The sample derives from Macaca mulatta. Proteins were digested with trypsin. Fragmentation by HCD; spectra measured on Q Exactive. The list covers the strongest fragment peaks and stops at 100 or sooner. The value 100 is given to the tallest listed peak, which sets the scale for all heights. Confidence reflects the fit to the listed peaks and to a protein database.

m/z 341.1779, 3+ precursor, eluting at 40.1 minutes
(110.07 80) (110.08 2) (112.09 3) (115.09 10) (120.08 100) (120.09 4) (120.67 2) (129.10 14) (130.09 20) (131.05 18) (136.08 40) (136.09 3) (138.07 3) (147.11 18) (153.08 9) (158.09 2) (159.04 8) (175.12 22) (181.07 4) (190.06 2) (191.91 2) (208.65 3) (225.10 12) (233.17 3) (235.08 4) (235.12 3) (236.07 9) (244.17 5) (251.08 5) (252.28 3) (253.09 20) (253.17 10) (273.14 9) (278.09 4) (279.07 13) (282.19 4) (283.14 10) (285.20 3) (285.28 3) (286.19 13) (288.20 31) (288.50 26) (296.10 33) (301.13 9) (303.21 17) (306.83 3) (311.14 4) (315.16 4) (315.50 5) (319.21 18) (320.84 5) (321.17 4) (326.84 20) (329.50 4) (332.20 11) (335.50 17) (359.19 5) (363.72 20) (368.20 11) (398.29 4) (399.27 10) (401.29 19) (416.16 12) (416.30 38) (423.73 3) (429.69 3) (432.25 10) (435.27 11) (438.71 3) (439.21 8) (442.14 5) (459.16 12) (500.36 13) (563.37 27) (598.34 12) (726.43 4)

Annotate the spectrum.
110.07: imm H
112.09: imm R-NH3
120.08: imm F
129.10: y1-H2O
130.09: y1-NH3
131.05: a1
136.08: imm Y
147.11: y1
159.04: b1
208.65: y3++
273.14: HY-CO internal
278.09: b2-H2O
282.19: y4++
283.14: YF-CO internal
285.20: y2-H2O
286.19: y2-NH3
288.50: y6+++
296.10: b2
301.13: HY internal
303.21: y2
311.14: YF internal
335.50: precursor-NH3+++
363.72: y5++
398.29: y3-H2O
399.27: y3-NH3
416.30: y3
423.73: y6-NH3++
429.69: b6-NH3++
432.25: y6++
459.16: b3
563.37: y4
726.43: y5

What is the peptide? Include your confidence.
{"(+43.01)-DHYFLRK": "90%"}